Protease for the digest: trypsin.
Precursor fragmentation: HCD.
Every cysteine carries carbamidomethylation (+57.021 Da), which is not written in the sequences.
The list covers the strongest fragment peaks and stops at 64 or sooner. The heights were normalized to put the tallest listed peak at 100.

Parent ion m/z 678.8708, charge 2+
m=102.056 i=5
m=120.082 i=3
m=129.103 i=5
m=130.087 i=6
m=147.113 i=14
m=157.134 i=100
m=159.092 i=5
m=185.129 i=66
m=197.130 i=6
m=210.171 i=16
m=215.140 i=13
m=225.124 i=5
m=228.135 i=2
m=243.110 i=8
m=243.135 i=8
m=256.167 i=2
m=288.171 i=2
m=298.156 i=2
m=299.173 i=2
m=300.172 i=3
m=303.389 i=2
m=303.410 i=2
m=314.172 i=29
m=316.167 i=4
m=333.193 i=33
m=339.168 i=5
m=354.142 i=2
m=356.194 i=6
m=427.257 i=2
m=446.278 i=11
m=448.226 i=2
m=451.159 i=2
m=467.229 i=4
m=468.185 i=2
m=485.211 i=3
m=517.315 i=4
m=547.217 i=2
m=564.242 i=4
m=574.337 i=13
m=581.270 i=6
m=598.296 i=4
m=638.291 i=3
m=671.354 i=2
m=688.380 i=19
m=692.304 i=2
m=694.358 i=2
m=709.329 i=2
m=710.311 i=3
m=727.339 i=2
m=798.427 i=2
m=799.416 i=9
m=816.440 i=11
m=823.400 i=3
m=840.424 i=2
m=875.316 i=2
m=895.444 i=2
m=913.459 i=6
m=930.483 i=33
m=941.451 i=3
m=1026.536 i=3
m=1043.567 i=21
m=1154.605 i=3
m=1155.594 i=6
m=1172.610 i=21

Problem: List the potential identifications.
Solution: AIELNQNGAIWK (prob. 99%)

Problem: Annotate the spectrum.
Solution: 102.056: imm. E, 129.103: y1-H2O, 130.087: y1-NH3, 147.113: y1, 157.134: a2, 159.092: imm. W, 185.129: b2, 215.140: internal IE-CO, 225.124: internal IE-H2O, 228.135: internal LN, 243.110: internal NQ, 243.135: internal IE, 300.172: internal IW, 314.172: b3, 316.167: y2-NH3, 333.193: y2, 356.194: internal LNQ, 427.257: b4, 446.278: y3, 517.315: y4, 574.337: y5, 671.354: y6-NH3, 688.380: y6, 799.416: y7-NH3, 816.440: y7, 823.400: b8-NH3, 840.424: b8, 913.459: y8-NH3, 930.483: y8, 1026.536: y9-NH3, 1043.567: y9, 1154.605: y10-H2O, 1155.594: y10-NH3, 1172.610: y10

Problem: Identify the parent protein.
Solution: Alcohol dehydrogenase (Adh, P00334), residues 226 to 237 (shared; other genes: 1).

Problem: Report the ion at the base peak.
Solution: At m/z 157.134 the ion is a2, which denotes the first 2 residues (AI), charge 1+, minus CO.

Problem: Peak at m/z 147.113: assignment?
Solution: m/z 147.113 is identified as y1, representing the last residue (K), charge 1+.